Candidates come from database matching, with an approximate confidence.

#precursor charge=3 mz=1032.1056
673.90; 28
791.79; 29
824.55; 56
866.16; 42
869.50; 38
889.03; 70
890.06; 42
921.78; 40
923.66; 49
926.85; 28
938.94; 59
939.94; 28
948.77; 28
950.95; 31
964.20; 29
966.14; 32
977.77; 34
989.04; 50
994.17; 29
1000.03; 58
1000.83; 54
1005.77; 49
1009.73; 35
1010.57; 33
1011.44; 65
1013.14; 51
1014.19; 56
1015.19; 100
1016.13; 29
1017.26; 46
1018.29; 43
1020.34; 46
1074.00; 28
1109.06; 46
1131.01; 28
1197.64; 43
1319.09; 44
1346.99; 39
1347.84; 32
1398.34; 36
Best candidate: NADPFSASEGTAAVEEGDPANGSEEAEEEGK (60%) or anything else (40%)
Annotated peaks:
673.90; 28 y13++
791.79; 29 none
824.55; 56 y16++
866.16; 42 none
869.50; 38 none
889.03; 70 y17++
890.06; 42 none
921.78; 40 none
923.66; 49 b19++
926.85; 28 none
938.94; 59 none
939.94; 28 none
948.77; 28 none
950.95; 31 none
964.20; 29 none
966.14; 32 none
977.77; 34 none
989.04; 50 none
994.17; 29 none
1000.03; 58 none
1000.83; 54 none
1005.77; 49 none
1009.73; 35 y20++
1010.57; 33 none
1011.44; 65 none
1013.14; 51 none
1014.19; 56 none
1015.19; 100 none
1016.13; 29 none
1017.26; 46 none
1018.29; 43 none
1020.34; 46 none
1074.00; 28 none
1109.06; 46 none
1131.01; 28 none
1197.64; 43 none
1319.09; 44 none
1346.99; 39 none
1347.84; 32 none
1398.34; 36 none

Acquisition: The sample derives from Selaginella moellendorffii. Sample conditions: run type: fraction series; material: green tissue; extract: native protein extract, size exclusion chromatography; fraction: SEC fraction 04. Digestion enzyme: trypsin. Instrument for these spectra: Orbitrap Fusion Lumos. Fragments were measured at unit resolution, so match them within 0.5 m/z.